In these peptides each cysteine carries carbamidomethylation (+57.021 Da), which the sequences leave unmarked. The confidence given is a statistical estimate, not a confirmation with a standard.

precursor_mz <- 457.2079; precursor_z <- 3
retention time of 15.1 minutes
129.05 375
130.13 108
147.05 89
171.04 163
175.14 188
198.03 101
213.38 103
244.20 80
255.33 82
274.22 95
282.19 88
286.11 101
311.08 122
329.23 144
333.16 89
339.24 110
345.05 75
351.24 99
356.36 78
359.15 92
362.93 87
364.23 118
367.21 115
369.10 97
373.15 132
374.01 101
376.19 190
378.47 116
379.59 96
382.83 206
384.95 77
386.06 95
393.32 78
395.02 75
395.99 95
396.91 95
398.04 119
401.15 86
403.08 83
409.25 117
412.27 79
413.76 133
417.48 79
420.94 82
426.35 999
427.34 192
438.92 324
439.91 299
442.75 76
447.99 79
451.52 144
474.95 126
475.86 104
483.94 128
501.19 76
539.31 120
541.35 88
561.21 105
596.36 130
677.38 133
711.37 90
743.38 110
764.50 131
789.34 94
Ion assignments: 175.14 y1 +R, 329.23 y3 +GP, 677.38 y7, 339.24 y7(2+), 764.50 y8 +S, 382.83 y8(2+), 483.94 y10(2+) +DS, 409.25 y4-17, 417.48 y9-18(2+), 286.11 b3-17, 501.19 b5-18, 789.34 b9-18, 426.35 y4 or y9(2+), 451.52 parent-18(3+)
Interpretation: QSSTDSSGGHPGPR, 99%
Formula: C53H84N20O23
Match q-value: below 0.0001
Protein match: WW domain-containing transcription regulator protein 1 (Wwtr1, Q9EPK5)
Residues: 64-77
Protein's organism: Mus musculus
Order taken from the database: Q1-T4, D5-S6, G8-P11, G12-P13

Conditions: The sample comes from Mus musculus. enzyme=trypsin. Fragment tolerance: 0.5 m/z.